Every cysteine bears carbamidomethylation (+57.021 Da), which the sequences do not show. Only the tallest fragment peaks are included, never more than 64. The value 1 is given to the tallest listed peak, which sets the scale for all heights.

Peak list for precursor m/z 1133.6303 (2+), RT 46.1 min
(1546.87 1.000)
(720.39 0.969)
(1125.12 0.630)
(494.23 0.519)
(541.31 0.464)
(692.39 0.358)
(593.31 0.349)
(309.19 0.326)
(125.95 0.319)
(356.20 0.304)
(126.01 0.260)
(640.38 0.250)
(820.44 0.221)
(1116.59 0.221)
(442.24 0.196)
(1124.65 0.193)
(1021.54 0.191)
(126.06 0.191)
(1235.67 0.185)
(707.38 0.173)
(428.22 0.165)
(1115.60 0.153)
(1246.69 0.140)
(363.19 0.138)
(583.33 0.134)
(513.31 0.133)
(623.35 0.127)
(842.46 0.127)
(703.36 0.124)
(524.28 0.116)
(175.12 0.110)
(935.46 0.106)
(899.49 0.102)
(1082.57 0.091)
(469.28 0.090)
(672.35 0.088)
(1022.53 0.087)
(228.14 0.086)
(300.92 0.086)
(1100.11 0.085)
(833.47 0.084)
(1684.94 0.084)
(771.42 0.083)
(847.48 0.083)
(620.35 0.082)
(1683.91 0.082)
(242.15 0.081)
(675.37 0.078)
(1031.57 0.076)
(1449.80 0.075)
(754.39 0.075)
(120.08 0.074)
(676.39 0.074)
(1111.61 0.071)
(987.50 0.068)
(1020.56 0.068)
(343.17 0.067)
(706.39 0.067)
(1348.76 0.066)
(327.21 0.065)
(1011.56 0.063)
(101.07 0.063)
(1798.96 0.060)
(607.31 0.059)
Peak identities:
175.12  y1 +R
620.35  y6
707.38  y7 +S
1021.54  y10 +TNV
1235.67  y12 +TI
1348.76  y13 +L
1449.80  y14 +T
1546.87  y15 +P
1683.91  y16 +H
842.46  y16^2
899.49  y17^2 +N
228.14  b2 +IN
356.20  b3 +Q
469.28  b4 +L
583.33  b5 +N
720.39  b6 +H
1031.57  b9 +PTL
623.35  b11^2 +TI
833.47  y16-H2O^2
1011.56  y19-NH3^2
703.36  b6-NH3
1115.60  b10-NH3
692.39  a6
1125.12  parent-NH3^2
242.15  int. QL
101.07  imm(Q)
Proposed peptide: INQLNHPTLTITNVSGSTLSR
Chance of being right: 0.99
Calculated mass: 2265.2077 Da
Precursor mass error: +16.9 ppm
Protein: Glutamine--fructose-6-phosphate aminotransferase [isomerizing] (glmS, A0A5F0MH84)
Protein positions: 361-381
Organism: Carnobacterium divergens
Residues whose order the peaks leave open: I1-N2, T10-I11, T12-V14, G16-S20

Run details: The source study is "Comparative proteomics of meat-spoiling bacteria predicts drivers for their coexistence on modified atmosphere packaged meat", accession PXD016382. Experimental condition: material: bacterial cells; medium: meat simulation medium; time: exponential growth phase. Digestion protease: trypsin. Setup: Q Exactive HF-X, HCD.